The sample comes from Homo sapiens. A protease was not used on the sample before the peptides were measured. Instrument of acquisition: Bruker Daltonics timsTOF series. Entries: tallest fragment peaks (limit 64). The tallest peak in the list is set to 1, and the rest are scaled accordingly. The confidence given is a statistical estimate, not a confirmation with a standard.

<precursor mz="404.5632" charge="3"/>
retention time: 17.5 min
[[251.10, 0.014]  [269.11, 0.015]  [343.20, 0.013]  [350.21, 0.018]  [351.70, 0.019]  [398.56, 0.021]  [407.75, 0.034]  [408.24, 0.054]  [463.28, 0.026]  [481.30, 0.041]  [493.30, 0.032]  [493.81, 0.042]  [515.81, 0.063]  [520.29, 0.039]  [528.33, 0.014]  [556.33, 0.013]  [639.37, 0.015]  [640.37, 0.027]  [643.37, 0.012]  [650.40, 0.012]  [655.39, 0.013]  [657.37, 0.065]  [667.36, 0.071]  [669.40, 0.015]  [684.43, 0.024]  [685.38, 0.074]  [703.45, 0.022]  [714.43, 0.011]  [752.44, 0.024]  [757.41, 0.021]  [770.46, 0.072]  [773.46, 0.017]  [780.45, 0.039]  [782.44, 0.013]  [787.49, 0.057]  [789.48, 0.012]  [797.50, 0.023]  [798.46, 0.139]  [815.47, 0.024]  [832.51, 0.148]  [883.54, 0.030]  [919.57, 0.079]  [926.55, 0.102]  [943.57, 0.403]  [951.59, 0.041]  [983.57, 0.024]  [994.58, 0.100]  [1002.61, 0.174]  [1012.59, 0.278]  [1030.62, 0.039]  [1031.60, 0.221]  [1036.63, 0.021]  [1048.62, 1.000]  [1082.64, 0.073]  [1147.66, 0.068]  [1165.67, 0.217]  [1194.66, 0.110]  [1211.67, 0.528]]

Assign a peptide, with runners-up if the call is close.
EIRRFIKSY
Reliability: 0.99
Alternatives: n/a

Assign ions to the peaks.
269.11,y2
657.37,y5
1082.64,y8
351.70,b5^2+
815.47,b6
408.24,b6^2+
943.57,b7
1030.62,b8
515.81,b8^2+
251.10,y2-18
685.38,b5-17
343.20,b5-17^2+
797.50,b6-18
798.46,b6-17
926.55,b7-17
463.28,b7-18^2+
1012.59,b8-18
787.49,a6
1002.61,a8
398.56,precursor-18^3+
1211.67,precursor

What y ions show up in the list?
y2, y5 and y8.